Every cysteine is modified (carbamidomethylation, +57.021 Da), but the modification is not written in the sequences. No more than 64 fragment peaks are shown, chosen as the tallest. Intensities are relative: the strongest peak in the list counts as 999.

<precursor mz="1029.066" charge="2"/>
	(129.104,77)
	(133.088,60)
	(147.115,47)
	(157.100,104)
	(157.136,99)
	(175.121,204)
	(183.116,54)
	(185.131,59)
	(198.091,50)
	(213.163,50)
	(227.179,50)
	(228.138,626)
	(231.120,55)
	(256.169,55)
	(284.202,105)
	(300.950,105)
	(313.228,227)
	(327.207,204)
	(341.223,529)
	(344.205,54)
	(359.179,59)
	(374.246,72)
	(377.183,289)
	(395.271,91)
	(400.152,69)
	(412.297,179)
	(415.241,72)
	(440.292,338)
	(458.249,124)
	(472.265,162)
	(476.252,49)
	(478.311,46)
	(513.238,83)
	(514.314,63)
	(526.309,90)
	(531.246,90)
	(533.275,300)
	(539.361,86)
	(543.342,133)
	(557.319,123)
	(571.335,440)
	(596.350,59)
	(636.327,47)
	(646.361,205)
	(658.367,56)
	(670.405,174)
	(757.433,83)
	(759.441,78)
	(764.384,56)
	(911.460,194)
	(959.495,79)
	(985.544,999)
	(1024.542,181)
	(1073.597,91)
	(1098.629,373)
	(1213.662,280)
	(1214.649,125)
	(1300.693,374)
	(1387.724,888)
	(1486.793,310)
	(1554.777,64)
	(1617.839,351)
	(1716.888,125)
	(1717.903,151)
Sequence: GVAIVMVSSDLPEILGVSDR
How sure: 99%
Elemental formula: C89H153N23O30S
Theoretical neutral mass: 2056.0874 Da
Share of listed intensity explained: 74%
Bond coverage: 16 of 19
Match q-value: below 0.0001
Order not fixed by the main ion series: G1-V2, P12-E13, S18-D19
Peak labels: 985.544 is y9, 1387.724 is y13, 228.138 is b3, 341.223 is b4, 571.335 is b6, 1300.693 is y12, 1098.629 is y10, 1617.839 is y15, 440.292 is b5, 1486.793 is y14, 533.275 is y5, 377.183 is y3, 1213.662 is y11, 313.228 is a4, 646.361 is y6, 175.121 is y1, 412.297 is a5, 670.405 is b7, 543.342 is a6, 284.202 is internal VAI, 157.100 is b2, 157.136 is internal AI-CO, 757.433 is b8, 959.495 is b10, 759.441 is y7, 129.104 is a2, 415.241 is internal AIVM, 185.131 is internal AI, 231.120 is internal VM, 344.205 is internal IVM, 227.179 is internal IL, 213.163 is internal IV, 476.252 is y4

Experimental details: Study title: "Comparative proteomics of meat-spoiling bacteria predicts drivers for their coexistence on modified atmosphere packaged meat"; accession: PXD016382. Recorded for this sample: material: bacterial cells; medium: meat simulation medium; time: exponential growth phase. Digestion enzyme: trypsin. Fragmentation: HCD; instrument: Q Exactive HF-X.